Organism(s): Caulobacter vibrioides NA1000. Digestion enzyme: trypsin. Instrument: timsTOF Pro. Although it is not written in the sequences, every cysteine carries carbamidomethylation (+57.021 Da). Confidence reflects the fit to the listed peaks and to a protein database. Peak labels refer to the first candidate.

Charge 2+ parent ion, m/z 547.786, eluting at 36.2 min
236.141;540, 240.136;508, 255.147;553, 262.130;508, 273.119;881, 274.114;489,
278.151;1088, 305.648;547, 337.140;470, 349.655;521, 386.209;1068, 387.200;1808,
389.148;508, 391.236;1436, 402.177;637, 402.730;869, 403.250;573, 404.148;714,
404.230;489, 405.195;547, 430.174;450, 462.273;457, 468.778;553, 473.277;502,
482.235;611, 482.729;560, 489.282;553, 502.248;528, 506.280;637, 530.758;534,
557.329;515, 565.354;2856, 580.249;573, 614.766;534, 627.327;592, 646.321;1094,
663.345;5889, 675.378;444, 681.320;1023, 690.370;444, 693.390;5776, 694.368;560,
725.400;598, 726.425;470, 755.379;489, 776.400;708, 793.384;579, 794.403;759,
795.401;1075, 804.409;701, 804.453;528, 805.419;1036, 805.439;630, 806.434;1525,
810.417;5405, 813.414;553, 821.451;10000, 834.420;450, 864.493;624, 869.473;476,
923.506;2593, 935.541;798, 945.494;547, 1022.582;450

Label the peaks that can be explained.
internal-NSA (273.119), y2 (278.151), y3 (391.236), y4 (462.273), y6-NH3 (646.321), y6 (663.345), y7-NH3 (793.384), y7 (810.417), y8 (923.506)

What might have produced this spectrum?
GNLFNSAIMK - confident

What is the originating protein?
Dihydroxy-acid dehydratase (CA606_06105, A0A290MWG7), residues 390 to 399.

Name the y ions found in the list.
y2, y3, y4, y6, y7 and y8.

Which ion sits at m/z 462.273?
The ion observed at m/z 462.273 is y4. It represents the last 4 residues (AIMK), charge 1+.

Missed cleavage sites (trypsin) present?
Missed sites: 0.